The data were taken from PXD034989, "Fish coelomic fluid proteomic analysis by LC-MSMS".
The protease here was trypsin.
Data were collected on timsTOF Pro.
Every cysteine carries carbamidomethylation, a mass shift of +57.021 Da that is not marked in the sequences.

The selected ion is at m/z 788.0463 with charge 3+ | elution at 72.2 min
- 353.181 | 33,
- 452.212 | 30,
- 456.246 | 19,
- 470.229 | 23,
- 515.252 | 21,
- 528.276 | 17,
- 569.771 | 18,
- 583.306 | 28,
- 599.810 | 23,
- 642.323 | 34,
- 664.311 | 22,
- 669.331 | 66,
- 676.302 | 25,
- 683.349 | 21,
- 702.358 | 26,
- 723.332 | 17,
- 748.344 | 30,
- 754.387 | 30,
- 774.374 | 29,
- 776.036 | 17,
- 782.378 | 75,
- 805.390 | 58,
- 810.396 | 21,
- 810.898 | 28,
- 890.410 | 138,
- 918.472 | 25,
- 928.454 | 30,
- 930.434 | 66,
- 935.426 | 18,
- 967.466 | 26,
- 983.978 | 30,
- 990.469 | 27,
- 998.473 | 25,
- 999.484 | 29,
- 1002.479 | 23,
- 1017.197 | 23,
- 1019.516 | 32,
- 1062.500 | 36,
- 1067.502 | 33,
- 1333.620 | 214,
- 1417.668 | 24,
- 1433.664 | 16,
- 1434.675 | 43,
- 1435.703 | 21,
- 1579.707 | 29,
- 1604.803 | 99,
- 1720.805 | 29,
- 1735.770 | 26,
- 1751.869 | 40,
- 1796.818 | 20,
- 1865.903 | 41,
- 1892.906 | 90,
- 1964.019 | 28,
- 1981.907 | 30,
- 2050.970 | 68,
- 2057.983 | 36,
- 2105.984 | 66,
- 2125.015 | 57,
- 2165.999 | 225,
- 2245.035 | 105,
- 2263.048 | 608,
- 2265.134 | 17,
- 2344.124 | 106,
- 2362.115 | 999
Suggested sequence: VPDSAICGKTPGCTLYNFFSK, probability 99%
Formula: C105H160N26O32S2 | Monoisotopic mass: 2361.1133 Da | Precursor mass error: +1.6 ppm | Matched intensity: 70% | Backbone bonds with an ion: 14 of 20 | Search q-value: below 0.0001 | Order not fixed by the main ion series: S4-A5, G8-K9, P11-C13, F19-K21
Fragment ions:
- 353.181 | 33 "unknown",
- 452.212 | 30 "b5-H2O",
- 456.246 | 19 "unknown",
- 470.229 | 23 "b5",
- 515.252 | 21 "b10++",
- 528.276 | 17 "y4",
- 569.771 | 18 "unknown",
- 583.306 | 28 "b6",
- 599.810 | 23 "unknown",
- 642.323 | 34 "y5",
- 664.311 | 22 "unknown",
- 669.331 | 66 "unknown",
- 676.302 | 25 "unknown",
- 683.349 | 21 "unknown",
- 702.358 | 26 "unknown",
- 723.332 | 17 "unknown",
- 748.344 | 30 "unknown",
- 754.387 | 30 "unknown",
- 774.374 | 29 "unknown",
- 776.036 | 17 "unknown",
- 782.378 | 75 "precursor-NH3+++",
- 805.390 | 58 "y6",
- 810.396 | 21 "y14++",
- 810.898 | 28 "y14++ M+1",
- 890.410 | 138 "y15++",
- 918.472 | 25 "y7",
- 928.454 | 30 "b9",
- 930.434 | 66 "unknown",
- 935.426 | 18 "unknown",
- 967.466 | 26 "unknown",
- 983.978 | 30 "unknown",
- 990.469 | 27 "unknown",
- 998.473 | 25 "unknown",
- 999.484 | 29 "unknown",
- 1002.479 | 23 "y8-NH3",
- 1017.197 | 23 "unknown",
- 1019.516 | 32 "y8",
- 1062.500 | 36 "unknown",
- 1067.502 | 33 "unknown",
- 1333.620 | 214 "y11",
- 1417.668 | 24 "unknown",
- 1433.664 | 16 "unknown",
- 1434.675 | 43 "y12",
- 1435.703 | 21 "unknown",
- 1579.707 | 29 "unknown",
- 1604.803 | 99 "unknown",
- 1720.805 | 29 "b16",
- 1735.770 | 26 "unknown",
- 1751.869 | 40 "unknown",
- 1796.818 | 20 "unknown",
- 1865.903 | 41 "unknown",
- 1892.906 | 90 "y16",
- 1964.019 | 28 "unknown",
- 1981.907 | 30 "b18",
- 2050.970 | 68 "y18",
- 2057.983 | 36 "unknown",
- 2105.984 | 66 "unknown",
- 2125.015 | 57 "unknown",
- 2165.999 | 225 "y19",
- 2245.035 | 105 "y20-H2O",
- 2263.048 | 608 "y20",
- 2265.134 | 17 "unknown",
- 2344.124 | 106 "unknown",
- 2362.115 | 999 "precursor"